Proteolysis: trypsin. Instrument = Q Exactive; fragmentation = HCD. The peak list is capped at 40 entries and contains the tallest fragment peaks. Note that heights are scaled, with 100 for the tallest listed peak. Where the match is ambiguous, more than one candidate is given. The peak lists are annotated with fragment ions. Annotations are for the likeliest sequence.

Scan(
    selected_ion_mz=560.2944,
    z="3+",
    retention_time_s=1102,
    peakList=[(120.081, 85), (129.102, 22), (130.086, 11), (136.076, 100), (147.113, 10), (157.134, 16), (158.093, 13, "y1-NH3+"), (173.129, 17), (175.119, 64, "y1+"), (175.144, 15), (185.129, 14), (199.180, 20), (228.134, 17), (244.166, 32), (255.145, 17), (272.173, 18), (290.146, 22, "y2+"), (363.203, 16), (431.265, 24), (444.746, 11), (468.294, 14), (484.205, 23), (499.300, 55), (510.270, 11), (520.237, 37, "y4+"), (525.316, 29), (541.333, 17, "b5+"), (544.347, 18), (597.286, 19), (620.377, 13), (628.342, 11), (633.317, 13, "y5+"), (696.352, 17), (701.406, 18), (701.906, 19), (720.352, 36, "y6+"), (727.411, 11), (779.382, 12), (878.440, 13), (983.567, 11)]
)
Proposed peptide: KIDAILSSMSITEDR
Chance of being right: 90%
Monoisotopic mass: 1677.8607 Da; Mass error: +0.4 ppm; Intensity explained: 22%; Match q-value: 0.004